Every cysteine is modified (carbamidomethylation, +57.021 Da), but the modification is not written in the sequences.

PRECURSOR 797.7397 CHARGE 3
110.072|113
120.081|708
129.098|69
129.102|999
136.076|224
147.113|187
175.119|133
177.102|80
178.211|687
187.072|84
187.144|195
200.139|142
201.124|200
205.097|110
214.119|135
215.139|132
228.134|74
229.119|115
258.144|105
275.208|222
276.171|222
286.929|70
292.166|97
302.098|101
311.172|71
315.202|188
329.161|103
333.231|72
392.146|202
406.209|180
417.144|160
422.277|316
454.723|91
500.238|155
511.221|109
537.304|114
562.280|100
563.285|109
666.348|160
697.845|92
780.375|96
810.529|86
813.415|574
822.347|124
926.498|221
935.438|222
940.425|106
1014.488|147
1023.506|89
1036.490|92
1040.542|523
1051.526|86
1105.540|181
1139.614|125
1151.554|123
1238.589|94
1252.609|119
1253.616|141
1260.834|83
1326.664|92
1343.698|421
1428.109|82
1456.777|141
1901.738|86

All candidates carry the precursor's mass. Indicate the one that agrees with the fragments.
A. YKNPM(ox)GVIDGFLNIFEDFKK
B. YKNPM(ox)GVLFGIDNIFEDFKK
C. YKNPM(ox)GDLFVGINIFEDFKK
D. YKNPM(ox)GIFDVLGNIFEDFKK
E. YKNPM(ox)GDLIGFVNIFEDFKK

E fits best.

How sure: 0.99
Fragment annotation:
imm(F): 120.081
y1-H2O: 129.102
imm(Y): 136.076
y1: 147.113
GF-CO internal: 177.102
NI-CO internal: 200.139
DL-CO internal: 201.124
GF internal: 205.097
VN internal: 214.119
NI internal: 228.134
DL internal: 229.119
y2: 275.208
FK internal: 276.171
b2: 292.166
FED internal: 392.146
b3: 406.209
PM(ox)GD internal: 417.144
y3: 422.277
y4: 537.304
y5: 666.348
y6: 813.415
b7: 822.347
y7: 926.498
b8: 935.438
y8-NH3: 1023.506
y8: 1040.542
b10: 1105.540
y9: 1139.614
b11: 1252.609
b11 M+1: 1253.616
y11-NH3: 1326.664
y11: 1343.698
y12: 1456.777